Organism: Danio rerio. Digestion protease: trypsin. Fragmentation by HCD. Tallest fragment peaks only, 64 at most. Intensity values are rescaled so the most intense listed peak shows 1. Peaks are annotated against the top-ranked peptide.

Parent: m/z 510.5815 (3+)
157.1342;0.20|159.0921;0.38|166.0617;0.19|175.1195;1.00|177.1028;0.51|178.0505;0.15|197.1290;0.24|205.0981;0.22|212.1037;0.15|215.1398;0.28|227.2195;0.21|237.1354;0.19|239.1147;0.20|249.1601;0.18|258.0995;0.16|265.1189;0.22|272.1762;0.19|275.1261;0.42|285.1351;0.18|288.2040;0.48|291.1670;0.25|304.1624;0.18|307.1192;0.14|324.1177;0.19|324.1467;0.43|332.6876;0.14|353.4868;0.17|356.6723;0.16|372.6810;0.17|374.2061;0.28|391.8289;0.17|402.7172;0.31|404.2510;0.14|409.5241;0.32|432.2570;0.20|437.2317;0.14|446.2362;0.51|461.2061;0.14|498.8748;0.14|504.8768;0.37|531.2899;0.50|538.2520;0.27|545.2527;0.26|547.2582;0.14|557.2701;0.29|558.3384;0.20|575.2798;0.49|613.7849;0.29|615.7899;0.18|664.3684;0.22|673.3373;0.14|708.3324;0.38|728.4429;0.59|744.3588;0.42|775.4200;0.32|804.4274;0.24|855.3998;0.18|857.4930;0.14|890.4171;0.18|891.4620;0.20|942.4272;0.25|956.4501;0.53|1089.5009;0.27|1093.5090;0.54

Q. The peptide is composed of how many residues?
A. Peptide length = 13 residues.

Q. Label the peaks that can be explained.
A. y1 175.12; a2 177.10; y4 446.24; y5 575.28; y10^3 409.52; y5-18 557.27; b11^2 613.78; y9 1089.50; y9^2 545.25; y8 942.43; b2 205.10; b3 304.16; y6^2 356.67

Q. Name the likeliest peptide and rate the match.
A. GFVHFETHEAAER
Est. probability: 90%
Could also be: none